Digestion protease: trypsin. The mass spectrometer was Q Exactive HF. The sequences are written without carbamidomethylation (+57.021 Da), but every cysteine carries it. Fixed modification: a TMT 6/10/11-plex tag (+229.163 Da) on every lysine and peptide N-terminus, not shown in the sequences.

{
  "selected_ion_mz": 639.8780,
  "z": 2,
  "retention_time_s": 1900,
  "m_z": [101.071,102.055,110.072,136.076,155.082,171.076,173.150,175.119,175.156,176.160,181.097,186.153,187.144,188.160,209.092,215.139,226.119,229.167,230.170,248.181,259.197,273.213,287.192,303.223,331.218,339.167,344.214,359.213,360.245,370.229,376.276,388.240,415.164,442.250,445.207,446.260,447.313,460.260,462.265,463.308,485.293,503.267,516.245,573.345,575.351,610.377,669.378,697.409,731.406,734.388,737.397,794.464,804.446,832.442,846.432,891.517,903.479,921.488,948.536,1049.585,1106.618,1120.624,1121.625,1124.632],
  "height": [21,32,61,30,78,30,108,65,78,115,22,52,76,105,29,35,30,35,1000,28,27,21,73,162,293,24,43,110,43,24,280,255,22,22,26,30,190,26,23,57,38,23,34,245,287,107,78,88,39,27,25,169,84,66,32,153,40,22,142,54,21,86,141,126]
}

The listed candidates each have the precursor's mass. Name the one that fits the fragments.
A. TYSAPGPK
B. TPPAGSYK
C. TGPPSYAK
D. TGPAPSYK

It is C, TGPPSYAK.

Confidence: high, 99%
Fragment assignments: {"136.076": "immonium Y", "230.170": "tag ion", "303.223": "a1", "331.218": "b1", "339.167": "int(GPPS)", "360.245": "a2", "370.229": "b2-H2O", "376.276": "y1", "388.240": "b2", "445.207": "int(PPSY)", "446.260": "y6^2", "447.313": "y2", "485.293": "b3", "516.245": "int(PPSYA)", "610.377": "y3", "669.378": "b5", "697.409": "y4", "794.464": "y5", "804.446": "a6", "832.442": "b6", "891.517": "y6", "903.479": "b7", "948.536": "y7"}